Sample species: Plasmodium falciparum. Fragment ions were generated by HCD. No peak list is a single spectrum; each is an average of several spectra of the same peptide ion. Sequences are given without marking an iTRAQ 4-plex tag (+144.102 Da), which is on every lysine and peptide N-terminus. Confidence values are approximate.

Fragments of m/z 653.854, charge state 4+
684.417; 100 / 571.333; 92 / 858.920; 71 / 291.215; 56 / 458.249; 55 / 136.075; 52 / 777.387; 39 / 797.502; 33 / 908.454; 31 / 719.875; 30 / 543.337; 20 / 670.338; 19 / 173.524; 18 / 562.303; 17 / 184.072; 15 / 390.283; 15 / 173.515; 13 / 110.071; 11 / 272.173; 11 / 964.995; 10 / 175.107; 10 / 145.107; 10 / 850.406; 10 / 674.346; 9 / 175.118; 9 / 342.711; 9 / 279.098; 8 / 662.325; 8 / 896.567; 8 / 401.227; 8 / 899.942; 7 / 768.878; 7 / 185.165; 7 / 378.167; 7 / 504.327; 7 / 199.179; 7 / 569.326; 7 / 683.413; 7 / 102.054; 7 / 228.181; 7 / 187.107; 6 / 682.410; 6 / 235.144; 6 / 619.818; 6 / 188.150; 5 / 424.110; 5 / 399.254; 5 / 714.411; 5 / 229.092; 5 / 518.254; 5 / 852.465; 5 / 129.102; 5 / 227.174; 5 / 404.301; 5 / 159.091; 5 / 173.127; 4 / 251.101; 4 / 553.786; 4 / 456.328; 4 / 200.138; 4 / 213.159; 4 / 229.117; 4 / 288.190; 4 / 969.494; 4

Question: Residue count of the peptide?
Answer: Length: 21 residues.

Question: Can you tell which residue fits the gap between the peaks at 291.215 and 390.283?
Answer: Observed difference: 99.068. Matching residue: valine (V). Residue mass: 99.068.

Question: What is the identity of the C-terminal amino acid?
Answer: Lysine [K].

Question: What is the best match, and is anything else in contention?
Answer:
- GAQGIIIVYDVTDRDSFNNVK (confident)

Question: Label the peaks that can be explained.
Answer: 136.075 [immonium Y] | 145.107 [tag ion] | 185.165 [internal IV-CO] | 199.179 [internal II-CO] | 213.159 [internal IV] | 227.174 [internal II] | 229.092 [internal NN] | 251.101 [internal YD-CO] | 279.098 [internal YD] | 291.215 [y1+] | 378.167 [internal VYD] | 390.283 [y2+] | 401.227 [b3+] | 458.249 [b4+] | 504.327 [y3+] | 543.337 [a5+] | 553.786 [y8-NH3++] | 562.303 [y8++] | 571.333 [b5+] | 619.818 [y9++] | 670.338 [y10++] | 684.417 [b6+] | 719.875 [y11++] | 768.878 [y12-NH3++] | 777.387 [y12++] | 797.502 [b7+] | 850.406 [y13-NH3++] | 852.465 [y6+] | 858.920 [y13++] | 896.567 [b8+] | 899.942 [y14-NH3++] | 908.454 [y14++] | 964.995 [y15++]

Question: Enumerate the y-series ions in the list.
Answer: y1, y2, y3, y6, y8, y9, y10, y11, y12, y13, y14 and y15.

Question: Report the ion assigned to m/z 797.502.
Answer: That peak, m/z 797.502, is b7+: the first 7 residues (GAQGIII), charge 1+.

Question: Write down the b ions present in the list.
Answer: b3, b4, b5, b6, b7 and b8.